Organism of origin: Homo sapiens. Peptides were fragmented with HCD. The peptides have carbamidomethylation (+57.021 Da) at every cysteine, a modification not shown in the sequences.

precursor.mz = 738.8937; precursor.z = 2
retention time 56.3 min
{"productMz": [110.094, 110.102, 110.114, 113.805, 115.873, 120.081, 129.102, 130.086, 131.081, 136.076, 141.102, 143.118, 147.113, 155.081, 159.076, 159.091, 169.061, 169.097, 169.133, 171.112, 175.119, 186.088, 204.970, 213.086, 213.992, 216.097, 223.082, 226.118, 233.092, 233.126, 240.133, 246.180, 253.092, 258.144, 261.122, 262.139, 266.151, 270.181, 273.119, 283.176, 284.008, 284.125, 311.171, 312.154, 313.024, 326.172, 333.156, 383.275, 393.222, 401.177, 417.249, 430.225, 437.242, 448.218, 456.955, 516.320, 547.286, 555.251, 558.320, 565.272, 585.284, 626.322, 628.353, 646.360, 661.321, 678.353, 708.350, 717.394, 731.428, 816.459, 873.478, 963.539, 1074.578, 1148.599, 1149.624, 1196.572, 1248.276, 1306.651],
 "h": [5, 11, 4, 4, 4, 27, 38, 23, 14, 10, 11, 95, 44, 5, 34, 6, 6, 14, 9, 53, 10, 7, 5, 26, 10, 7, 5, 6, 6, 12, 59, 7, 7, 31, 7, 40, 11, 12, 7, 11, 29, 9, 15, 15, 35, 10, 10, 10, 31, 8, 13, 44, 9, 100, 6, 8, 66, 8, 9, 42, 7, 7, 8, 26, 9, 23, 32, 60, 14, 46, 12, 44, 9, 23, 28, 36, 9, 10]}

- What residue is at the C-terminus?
  Residue: lysine (K).

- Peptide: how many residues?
  14 residues in total.

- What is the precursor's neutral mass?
  Evaluating 2 × (m/z − 1.00728) gives 1475.773 Da.

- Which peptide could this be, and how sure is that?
  1. GISAGQFVAVVWDK (prob. 0.99)

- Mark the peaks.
  147.11 y1, 262.14 y2, 448.22 y3, 547.29 y4, 646.36 y5, 717.39 y6, 816.46 y7, 963.54 y8, 1148.60 y10, 171.11 b2, 258.14 b3, 661.32 b7, 129.10 y1-H2O, 130.09 y1-NH3, 240.13 b3-H2O, 311.17 b4-H2O, 143.12 a2, 131.08 int(SA-CO), 159.08 int(SA), 186.09 int(GQ), 216.10 int(SAG), 270.18 int(VAV), 333.16 int(GQF), 401.18 int(VWD), 417.25 int(FVAV), 120.08 F immonium, 159.09 W immonium

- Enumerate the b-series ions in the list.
  b2, b3 and b7.

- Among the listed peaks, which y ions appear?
  y1, y2, y3, y4, y5, y6, y7, y8 and y10.

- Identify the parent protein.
  Anamorsin (CIAPIN1, Q6FI81), residues 5 to 18.